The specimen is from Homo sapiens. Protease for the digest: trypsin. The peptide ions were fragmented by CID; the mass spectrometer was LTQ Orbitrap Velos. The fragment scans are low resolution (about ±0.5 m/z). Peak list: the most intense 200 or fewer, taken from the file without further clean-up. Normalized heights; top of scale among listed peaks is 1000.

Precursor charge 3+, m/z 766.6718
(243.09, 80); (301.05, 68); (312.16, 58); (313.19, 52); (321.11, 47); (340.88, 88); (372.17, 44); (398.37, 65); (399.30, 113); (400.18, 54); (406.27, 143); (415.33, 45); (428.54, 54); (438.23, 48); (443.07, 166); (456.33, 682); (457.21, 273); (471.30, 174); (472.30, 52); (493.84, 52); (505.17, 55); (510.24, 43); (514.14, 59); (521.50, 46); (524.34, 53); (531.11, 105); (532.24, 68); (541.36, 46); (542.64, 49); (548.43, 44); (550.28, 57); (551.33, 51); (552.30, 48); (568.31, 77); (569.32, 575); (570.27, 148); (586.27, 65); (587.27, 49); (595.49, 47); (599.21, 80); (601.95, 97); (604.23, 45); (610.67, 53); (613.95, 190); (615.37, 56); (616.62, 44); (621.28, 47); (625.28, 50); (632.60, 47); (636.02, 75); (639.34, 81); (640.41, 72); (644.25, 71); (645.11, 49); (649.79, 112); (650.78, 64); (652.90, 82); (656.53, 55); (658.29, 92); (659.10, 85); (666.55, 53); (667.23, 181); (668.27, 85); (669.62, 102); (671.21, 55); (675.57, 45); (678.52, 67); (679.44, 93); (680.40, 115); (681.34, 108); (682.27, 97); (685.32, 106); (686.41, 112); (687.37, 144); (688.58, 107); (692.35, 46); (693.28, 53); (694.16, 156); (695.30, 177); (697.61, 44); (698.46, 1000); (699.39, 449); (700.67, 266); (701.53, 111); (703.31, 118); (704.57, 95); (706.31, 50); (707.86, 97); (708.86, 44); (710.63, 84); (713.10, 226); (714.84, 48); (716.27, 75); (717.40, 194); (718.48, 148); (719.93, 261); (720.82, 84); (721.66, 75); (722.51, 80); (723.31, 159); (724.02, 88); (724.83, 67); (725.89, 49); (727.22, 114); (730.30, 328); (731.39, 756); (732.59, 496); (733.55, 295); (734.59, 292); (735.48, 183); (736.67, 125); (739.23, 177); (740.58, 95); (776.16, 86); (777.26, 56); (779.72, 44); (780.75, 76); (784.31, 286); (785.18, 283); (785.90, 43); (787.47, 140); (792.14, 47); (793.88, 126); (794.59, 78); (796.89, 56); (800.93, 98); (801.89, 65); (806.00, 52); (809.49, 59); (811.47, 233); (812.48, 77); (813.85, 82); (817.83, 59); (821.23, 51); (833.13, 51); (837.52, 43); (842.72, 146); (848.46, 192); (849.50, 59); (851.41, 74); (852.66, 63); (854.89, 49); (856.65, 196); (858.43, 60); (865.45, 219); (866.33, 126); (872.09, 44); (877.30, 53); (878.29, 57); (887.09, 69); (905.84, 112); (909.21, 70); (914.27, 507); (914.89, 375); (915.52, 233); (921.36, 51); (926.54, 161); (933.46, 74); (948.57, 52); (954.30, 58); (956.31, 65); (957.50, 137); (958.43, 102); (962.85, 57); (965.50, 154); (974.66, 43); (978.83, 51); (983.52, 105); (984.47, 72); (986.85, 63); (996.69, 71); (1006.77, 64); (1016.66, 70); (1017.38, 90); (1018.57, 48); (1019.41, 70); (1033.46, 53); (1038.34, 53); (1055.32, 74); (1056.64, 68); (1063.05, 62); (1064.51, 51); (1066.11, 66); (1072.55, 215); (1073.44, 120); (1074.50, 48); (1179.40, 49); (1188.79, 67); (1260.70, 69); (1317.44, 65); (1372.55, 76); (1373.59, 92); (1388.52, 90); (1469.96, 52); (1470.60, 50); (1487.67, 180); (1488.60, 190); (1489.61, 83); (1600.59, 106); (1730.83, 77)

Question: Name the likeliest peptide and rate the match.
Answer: VAYHPYPEDY(ph)GDIEIGSHR
Confidence: 0.99

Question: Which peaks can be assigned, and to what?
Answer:
312.16  y2+
399.30  y3+
438.23  y4-H2O+
456.33  y4+
457.21  y4+ 13C
471.30  b4+
472.30  b4+ 13C
568.31  b5+
569.32  y5+
570.27  y5+ 13C
613.95  y10++
658.29  b10++
680.40  y6-H2O+
698.46  y6+
699.39  y6+ 13C
731.39  b6+
784.31  y13++
800.93  b13++
811.47  y7+
812.48  y7+ 13C
865.45  b14++
914.27  y15++
926.54  y8+
957.50  b8+
958.43  b8+ 13C
983.52  y9+
984.47  y9+ 13C
1064.51  y17++
1072.55  b9+
1073.44  b9+ 13C
1372.55  b11+
1470.60  y12+
1487.67  b12+
1488.60  b12+ 13C
1600.59  b13+
1730.83  y14+

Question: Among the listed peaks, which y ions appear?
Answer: y2, y3, y4, y5, y6, y7, y8, y9, y10, y12, y13, y14, y15 and y17.

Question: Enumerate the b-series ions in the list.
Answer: b4, b5, b6, b8, b9, b10, b11, b12, b13 and b14.

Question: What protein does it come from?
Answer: Insulin receptor substrate 2 (IRS2, Q9Y4H2), residues 623 to 641.

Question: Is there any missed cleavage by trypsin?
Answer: There are none.